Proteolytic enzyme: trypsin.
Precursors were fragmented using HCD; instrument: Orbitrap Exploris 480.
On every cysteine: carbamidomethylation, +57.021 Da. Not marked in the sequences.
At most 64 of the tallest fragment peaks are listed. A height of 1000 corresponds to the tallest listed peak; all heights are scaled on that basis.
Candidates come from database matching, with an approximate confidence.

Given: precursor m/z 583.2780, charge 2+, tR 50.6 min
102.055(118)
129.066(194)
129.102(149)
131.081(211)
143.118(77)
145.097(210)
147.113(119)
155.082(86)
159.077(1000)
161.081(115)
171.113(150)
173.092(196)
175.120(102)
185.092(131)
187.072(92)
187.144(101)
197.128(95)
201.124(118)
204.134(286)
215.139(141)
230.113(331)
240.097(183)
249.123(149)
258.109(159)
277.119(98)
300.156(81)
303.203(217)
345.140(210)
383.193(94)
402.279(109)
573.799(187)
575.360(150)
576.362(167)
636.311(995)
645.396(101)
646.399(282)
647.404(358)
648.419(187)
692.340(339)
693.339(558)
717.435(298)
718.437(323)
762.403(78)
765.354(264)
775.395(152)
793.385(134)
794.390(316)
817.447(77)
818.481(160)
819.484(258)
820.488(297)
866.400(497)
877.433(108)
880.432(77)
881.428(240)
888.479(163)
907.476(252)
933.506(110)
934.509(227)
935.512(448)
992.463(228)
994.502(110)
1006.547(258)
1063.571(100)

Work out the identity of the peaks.
175.120 (y1 +R); 636.311 (y5); 765.354 (y6 +E); 866.400 (y7 +T); 187.072 (b2 +AD); 300.156 (b3 +I); 383.193 (b4-H2O); 159.077 (a2); 102.055 (imm(E))

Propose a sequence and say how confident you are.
{"ADITEPSNYR": "confident"}

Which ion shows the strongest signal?
m/z 159.077, ion a2, the first 2 residues (AD), charge 1+, minus CO.

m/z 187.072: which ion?
For m/z 187.072, the assignment is b2: the first 2 residues (AD), charge 1+.

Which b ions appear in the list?
b2 and b3.

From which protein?
Carbamoyl phosphate synthase small chain (carA, Q1MDS8, Rhizobium johnstonii), residues 113 to 122; the same sequence is also encoded elsewhere (other genes: 1).